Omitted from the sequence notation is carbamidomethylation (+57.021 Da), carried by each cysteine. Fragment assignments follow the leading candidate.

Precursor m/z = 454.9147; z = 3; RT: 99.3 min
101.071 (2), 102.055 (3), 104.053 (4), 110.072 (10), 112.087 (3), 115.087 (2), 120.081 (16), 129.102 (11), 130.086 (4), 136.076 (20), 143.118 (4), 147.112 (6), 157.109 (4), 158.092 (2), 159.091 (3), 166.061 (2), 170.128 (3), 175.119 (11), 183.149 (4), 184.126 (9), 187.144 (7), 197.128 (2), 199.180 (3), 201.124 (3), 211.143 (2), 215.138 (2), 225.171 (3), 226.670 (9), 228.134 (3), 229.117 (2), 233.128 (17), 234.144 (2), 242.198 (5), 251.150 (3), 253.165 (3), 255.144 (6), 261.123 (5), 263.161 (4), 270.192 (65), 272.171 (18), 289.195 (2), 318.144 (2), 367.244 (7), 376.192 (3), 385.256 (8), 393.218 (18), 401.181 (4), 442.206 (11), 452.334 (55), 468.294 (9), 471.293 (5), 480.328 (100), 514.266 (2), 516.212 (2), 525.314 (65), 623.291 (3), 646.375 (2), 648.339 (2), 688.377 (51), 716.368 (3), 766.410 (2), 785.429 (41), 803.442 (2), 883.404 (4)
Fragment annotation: y1-H2O at 129.10, y1 at 147.11, imm. M at 104.05, y1-NH3 at 130.09, y4-NH3 2+ at 201.12, y6 at 646.38, y2 at 234.14
What it could be:
1. TNSVIAMDLAISK (confidence 0.90)
PTMs: none | Calculated monoisotopic mass: 1361.7225 Da | Cleavages seen: 3 of 12 | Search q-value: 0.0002 | Source protein: Nidogen-1 (Nid1, P10493) | Position in protein: 1168-1180 | Organism: Mus musculus

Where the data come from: The biological material was derived from Mus musculus. Experimental condition: genotype: wild type; material: lung; extract: integral membrane fraction (carbonate-extracted); time: adult. Proteins were proteolysed with trypsin.